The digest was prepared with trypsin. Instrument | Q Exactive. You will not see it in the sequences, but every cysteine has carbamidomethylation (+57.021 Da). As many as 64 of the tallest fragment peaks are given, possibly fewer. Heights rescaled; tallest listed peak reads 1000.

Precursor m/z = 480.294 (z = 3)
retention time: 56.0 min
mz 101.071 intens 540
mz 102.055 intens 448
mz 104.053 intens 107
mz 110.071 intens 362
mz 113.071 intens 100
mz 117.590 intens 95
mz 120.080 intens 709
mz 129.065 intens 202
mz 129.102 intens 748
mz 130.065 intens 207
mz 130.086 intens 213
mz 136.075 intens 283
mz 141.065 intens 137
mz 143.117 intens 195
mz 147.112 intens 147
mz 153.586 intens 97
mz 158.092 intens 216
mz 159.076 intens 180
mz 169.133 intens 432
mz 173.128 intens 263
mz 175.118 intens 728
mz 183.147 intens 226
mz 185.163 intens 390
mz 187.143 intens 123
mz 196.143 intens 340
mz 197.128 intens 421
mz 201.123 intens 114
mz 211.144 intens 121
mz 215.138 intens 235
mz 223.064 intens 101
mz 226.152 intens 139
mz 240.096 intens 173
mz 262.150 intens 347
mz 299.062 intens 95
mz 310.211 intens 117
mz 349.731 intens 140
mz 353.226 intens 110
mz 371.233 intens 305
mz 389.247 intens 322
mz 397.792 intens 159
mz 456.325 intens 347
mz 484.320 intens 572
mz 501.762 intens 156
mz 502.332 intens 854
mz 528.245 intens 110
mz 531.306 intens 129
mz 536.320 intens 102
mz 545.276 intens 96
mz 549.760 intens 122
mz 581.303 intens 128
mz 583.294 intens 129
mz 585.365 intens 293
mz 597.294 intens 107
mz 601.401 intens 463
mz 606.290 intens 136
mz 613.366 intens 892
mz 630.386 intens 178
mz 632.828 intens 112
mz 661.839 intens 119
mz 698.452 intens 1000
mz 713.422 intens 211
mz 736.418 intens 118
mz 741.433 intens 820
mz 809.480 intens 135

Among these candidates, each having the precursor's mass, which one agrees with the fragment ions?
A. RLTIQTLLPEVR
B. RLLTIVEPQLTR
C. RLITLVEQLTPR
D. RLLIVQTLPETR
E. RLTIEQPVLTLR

Pick E, RLTIEQPVLTLR. The counts of b and y ions that match are 5 for A, 3 for B, 2 for C, 1 for D and 10 for E.

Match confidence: 0.99
Fragment annotation: 101.071 [Q immonium], 102.055 [E immonium], 158.092 [y1-NH3], 175.118 [y1], 310.211 [int(PVL)], 349.731 [y6²⁺], 353.226 [b3-H2O], 371.233 [b3], 389.247 [y3], 456.325 [a4], 484.320 [b4], 502.332 [y4], 585.365 [a5], 601.401 [y5], 613.366 [b5], 698.452 [y6], 713.422 [a6], 741.433 [b6], 809.480 [y7-NH3]